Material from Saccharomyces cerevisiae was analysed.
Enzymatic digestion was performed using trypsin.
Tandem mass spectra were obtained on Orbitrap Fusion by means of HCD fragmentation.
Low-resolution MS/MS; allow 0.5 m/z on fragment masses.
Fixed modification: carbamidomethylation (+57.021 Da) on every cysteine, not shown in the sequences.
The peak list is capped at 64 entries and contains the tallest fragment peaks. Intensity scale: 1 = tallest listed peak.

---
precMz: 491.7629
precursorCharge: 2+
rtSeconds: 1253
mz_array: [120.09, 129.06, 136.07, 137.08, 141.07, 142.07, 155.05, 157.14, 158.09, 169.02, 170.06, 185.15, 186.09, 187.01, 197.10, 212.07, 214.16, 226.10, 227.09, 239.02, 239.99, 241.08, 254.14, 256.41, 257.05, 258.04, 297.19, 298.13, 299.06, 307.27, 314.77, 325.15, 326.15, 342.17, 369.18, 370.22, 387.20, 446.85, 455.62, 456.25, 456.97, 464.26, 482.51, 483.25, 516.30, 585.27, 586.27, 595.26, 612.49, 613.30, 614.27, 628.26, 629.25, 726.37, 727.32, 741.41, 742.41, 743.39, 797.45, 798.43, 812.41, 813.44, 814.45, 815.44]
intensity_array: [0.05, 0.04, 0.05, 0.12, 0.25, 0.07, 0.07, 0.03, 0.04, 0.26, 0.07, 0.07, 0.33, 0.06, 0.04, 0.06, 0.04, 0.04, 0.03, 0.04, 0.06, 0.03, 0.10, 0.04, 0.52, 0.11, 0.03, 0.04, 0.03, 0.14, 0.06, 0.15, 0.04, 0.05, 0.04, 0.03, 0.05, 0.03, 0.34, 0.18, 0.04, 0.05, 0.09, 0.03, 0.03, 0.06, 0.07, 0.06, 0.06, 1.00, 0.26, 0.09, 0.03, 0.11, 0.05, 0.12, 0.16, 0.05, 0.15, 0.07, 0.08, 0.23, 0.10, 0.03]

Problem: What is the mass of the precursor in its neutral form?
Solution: 981.511 Da, calculated as (m/z − 1.00728) × 2.

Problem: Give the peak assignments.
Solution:
185.15 y1 +R[Label:13C(6)15N(4)]
387.20 y3 +TT
516.30 y4 +E
613.30 y5 +P
307.27 y5++
726.37 y6 +L
797.45 y7 +A
456.25 y8++ +N
186.09 b2 +AN
257.05 b3 +A
798.43 b8
369.18 y3-H2O
595.26 y5-H2O
169.02 b2-NH3
239.02 b3-H2O
158.09 a2
342.17 a4
482.51 p-H2O++
614.27 y5 iso1
727.32 y6 iso1

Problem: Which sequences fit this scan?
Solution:
1) ANALPETTR[Label:13C(6)15N(4)] - very strong, 99%

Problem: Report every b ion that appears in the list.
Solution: b2, b3 and b8.

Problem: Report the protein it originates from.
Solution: Carboxypeptidase S (CPS1, P27614), residues 404 to 412.

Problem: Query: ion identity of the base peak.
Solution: That peak, m/z 613.30, is y5: the last 5 residues (PETTR), charge 1+.